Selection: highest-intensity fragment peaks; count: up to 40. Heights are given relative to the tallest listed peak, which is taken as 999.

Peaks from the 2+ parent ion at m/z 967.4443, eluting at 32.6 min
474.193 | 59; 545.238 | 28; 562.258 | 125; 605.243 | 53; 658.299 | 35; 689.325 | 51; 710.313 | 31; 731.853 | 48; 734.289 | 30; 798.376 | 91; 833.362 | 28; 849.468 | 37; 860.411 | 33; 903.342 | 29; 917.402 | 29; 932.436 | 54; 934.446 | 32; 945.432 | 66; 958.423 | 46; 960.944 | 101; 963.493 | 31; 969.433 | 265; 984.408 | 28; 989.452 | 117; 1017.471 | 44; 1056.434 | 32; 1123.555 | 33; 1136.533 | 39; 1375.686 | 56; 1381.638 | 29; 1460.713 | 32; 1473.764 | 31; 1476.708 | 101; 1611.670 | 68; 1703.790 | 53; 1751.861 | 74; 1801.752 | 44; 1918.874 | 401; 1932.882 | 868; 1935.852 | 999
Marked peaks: 605.243 = y5, 734.289 = y6 +E, 833.362 = y7 +V, 932.436 = y8 +V, 989.452 = y9 +G, 1136.533 = y10 +F, 1460.713 = y14, 474.193 = b4, 798.376 = b8, 945.432 = b9 +F
Top hit: AC[Carbamidomethyl]LEGPVAFGVVEGEDER [90%]
Molecular formula: C82H128N22O30S | Intensity explained: 13% | Bonds covered: 7 of 17 | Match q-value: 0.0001 | Source protein: Protein kinase domain-containing protein (PDIGIT_LOCUS13654, A0A9W4UPD4) | Organism: Periconia digitata | Order not fixed by the main ion series: A1-E4, G5-A8, G14-R18

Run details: The origin of the sample is Periconia digitata. The sample: strain: Y3 (CNCM I-4278); material: mycelium. Enzyme used for proteolysis: trypsin. Acquisition was done on timsTOF Pro.